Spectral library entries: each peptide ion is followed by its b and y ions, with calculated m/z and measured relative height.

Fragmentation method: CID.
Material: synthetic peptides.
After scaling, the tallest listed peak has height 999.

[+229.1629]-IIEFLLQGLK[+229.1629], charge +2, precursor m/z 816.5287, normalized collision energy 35
343.25   369 [b1+]
376.28   510 [y1+]
456.34   228 [b2+]
489.36   195 [y2+]
524.34   22 [y7++]
546.38   608 [y3+]
585.38   478 [b3+]
588.86   98 [y8++]
645.41   33 [y9++]
674.44   760 [y4+]
732.45   456 [b4+]
787.52   999 [y5+]
845.53   521 [b5+]
900.61   304 [y6+]
958.62   717 [b6+]
1047.68   369 [y7+]
1086.68   348 [b7+]
1143.70   152 [b8+]
1176.72   261 [y8+]
1256.78   261 [b9+]
1289.80   380 [y9+]

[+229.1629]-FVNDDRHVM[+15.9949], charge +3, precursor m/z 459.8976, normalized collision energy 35
166.05   176 [y1+]
201.59   35 [y3++]
265.12   129 [y2+]
279.64   141 [y4++]
337.16   999 [y5++]
377.24   59 [b1+]
394.67   24 [y6++]
402.18   24 [y3+]
451.69   12 [y7++]
476.31   47 [b2+]
488.76   129 [b6++]
557.29   599 [b7++]
558.28   282 [y4+]
590.35   35 [b3+]
606.82   599 [b8++]
673.31   12 [y5+]
705.38   635 [b4+]
788.34   12 [y6+]
820.40   94 [b5+]

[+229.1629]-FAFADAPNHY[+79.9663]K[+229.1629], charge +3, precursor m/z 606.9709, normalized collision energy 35
376.28   70 [y1+]
377.24   40 [b1+]
378.69   120 [y3++]
435.71   90 [y4++]
448.28   20 [b2+]
484.23   170 [y5++]
519.75   999 [y6++]
577.27   30 [y7++]
595.34   90 [b3+]
600.80   120 [b9++]
619.31   80 [y2+]
666.38   20 [b4+]
686.32   10 [y9++]
721.84   20 [y10++]
722.32   50 [b10++]
756.36   40 [y3+]
781.41   619 [b5+]
852.45   130 [b6+]
870.41   20 [y4+]
967.46   10 [y5+]
1063.54   30 [b8+]

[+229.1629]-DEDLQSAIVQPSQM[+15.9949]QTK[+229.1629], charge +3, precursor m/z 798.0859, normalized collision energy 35
376.28   113 [y1+]
440.74   42 [y5++]
477.32   98 [y2+]
532.78   549 [y7++]
589.27   98 [b3+]
596.81   183 [y8++]
605.38   84 [y3+]
646.35   141 [y9++]
702.35   98 [b4+]
738.41   28 [y11++]
752.42   84 [y4+]
781.92   14 [y12++]
830.41   70 [b5+]
845.95   14 [y13++]
880.48   42 [y5+]
917.44   28 [b6+]
967.51   42 [y6+]
988.48   352 [b7+]
1064.56   999 [y7+]
1101.56   225 [b8+]
1192.62   197 [y8+]
1200.63   211 [b9+]
1291.69   42 [y9+]
1328.69   267 [b10+]

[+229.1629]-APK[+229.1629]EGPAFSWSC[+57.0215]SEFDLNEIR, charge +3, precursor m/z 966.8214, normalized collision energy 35
288.20   58 [y2+]
301.21   115 [b1+]
378.26   38 [b3++]
417.25   58 [y3+]
442.78   192 [b4++]
471.29   96 [b5++]
519.82   77 [b6++]
531.29   154 [y4+]
555.34   346 [b7++]
628.87   442 [b8++]
644.37   653 [y5+]
672.39   461 [b9++]
685.31   19 [y11++]
755.52   58 [b3+]
759.40   154 [y6+]
765.43   173 [b10++]
778.35   58 [y12++]
808.95   230 [b11++]
884.56   173 [b4+]
888.96   211 [b12++]
895.40   58 [y14++]
906.47   250 [y7+]
930.91   269 [y15++]
932.48   211 [b13++]
941.58   96 [b5+]
979.44   19 [y16++]
997.00   288 [b14++]
1035.51   77 [y8+]
1070.53   173 [b15++]
1072.47   38 [y18++]
1109.67   77 [b7+]
1122.54   230 [y9+]
1128.05   999 [b16++]
1184.59   173 [b17++]
1241.61   173 [b18++]
1251.10   19 [y19++]
1256.74   58 [b8+]
1282.57   192 [y10+]
1299.63   692 [y20++]
1306.13   461 [b19++]
1343.77   58 [b9+]
1362.67   365 [b20++]
1369.61   346 [y11+]
1529.85   19 [b10+]
1555.68   154 [y12+]
1616.88   19 [b11+]
1642.72   96 [y13+]
1776.91   96 [b12+]
1789.79   38 [y14+]

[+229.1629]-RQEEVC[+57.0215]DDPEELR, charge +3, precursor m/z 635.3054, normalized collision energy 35
257.67   10 [b2++]
288.20   280 [y2+]
322.19   110 [b3++]
386.71   140 [b4++]
417.25   100 [y3+]
436.25   70 [b5++]
514.33   10 [b2+]
516.26   70 [b6++]
517.22   50 [y8++]
573.77   999 [b7++]
631.27   250 [y10++]
643.37   869 [b3+]
679.81   20 [b9++]
744.34   150 [b10++]
758.37   150 [y6+]
759.82   70 [y12++]
772.42   30 [b4+]
808.86   599 [b11++]
865.40   80 [b12++]
871.48   30 [b5+]
873.39   50 [y7+]
1033.43   30 [y8+]
1132.49   20 [y9+]
1261.57   30 [b8+]

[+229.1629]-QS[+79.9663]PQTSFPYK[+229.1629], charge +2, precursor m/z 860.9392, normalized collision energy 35
358.23   100 [b1+]
376.28   130 [y1+]
525.23   120 [b2+]
539.34   30 [y2+]
636.39   450 [y3+]
750.34   60 [b4+]
783.46   230 [y4+]
870.49   120 [y5+]
971.54   100 [y6+]
1085.49   40 [b7+]
1099.60   10 [y7+]
1196.65   999 [y8+]
1345.60   50 [b9+]
1363.65   20 [y9+]

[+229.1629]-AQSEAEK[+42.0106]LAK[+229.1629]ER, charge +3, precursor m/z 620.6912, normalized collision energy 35
175.12   30 [y1+]
301.21   110 [b1+]
304.16   30 [y2+]
331.21   20 [y3++]
366.73   50 [y4++]
429.27   190 [b2+]
508.27   569 [b7++]
516.30   100 [b3+]
564.81   20 [b8++]
572.85   30 [y7++]
600.33   60 [b9++]
608.37   210 [y8++]
645.34   410 [b4+]
661.42   70 [y3+]
672.89   210 [y9++]
716.38   500 [b5+]
732.46   180 [y4+]
778.96   330 [b10++]
780.43   200 [y11++]
843.48   999 [b11++]
845.42   709 [b6+]
1015.53   200 [b7+]
1128.61   60 [b8+]
1144.69   20 [y7+]
1199.65   40 [b9+]
1215.73   30 [y8+]
1431.80   10 [y10+]

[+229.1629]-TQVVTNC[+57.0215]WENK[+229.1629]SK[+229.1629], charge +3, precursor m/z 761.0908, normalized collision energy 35
331.22   50 [b1+]
376.28   70 [y1+]
410.79   40 [y3++]
459.28   120 [b2+]
463.31   130 [y2+]
467.81   240 [y4++]
532.33   60 [y5++]
558.34   130 [b3+]
625.37   80 [y6++]
657.41   160 [b4+]
705.38   100 [y7++]
812.93   20 [y9++]
820.57   40 [y3+]
862.46   270 [y10++]
872.50   60 [b6+]
909.98   170 [b11++]
912.00   100 [y11++]
934.61   90 [y4+]
976.03   170 [y12++]
1032.53   50 [b7+]
1063.65   999 [y5+]
1218.61   20 [b8+]
1249.73   30 [y6+]
1347.66   70 [b9+]
1409.76   10 [y7+]
1461.70   10 [b10+]
1624.85   20 [y9+]

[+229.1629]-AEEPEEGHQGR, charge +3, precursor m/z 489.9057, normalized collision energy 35
175.12   40 [y1+]
232.14   120 [y2+]
249.13   120 [y4++]
277.64   170 [y5++]
301.21   30 [b1+]
342.16   160 [y6++]
360.20   280 [y3+]
406.69   10 [y7++]
430.25   150 [b2+]
455.21   470 [y8++]
497.26   110 [y4+]
519.73   20 [y9++]
554.28   509 [y5+]
559.29   999 [b3+]
584.25   10 [y10++]
618.79   140 [b9++]
647.30   60 [b10++]
656.35   80 [b4+]
683.32   290 [y6+]
785.39   290 [b5+]
812.36   50 [y7+]
909.42   20 [y8+]
914.43   100 [b6+]
971.45   100 [b7+]

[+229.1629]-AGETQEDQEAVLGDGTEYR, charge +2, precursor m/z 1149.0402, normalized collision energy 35
338.18   80 [y2+]
358.23   10 [b2+]
467.22   10 [y3+]
487.27   110 [b3+]
588.32   50 [b4+]
605.29   30 [y11++]
625.29   899 [y5+]
716.38   90 [b5+]
740.32   30 [y6+]
797.34   180 [y7+]
845.42   160 [b6+]
910.43   270 [y8+]
960.45   999 [b7+]
1009.49   110 [y9+]
1080.53   240 [y10+]
1088.51   110 [b8+]
1209.57   60 [y11+]
1217.55   250 [b9+]
1288.59   240 [b10+]
1337.63   450 [y12+]
1387.65   320 [b11+]
1452.66   120 [y13+]
1500.74   200 [b12+]
1557.76   30 [b13+]
1581.70   50 [y14+]
1672.79   629 [b14+]
1709.76   20 [y15+]
1729.81   10 [b15+]
1810.81   80 [y16+]
1939.85   10 [y17+]
1959.90   60 [b17+]
1996.87   50 [y18+]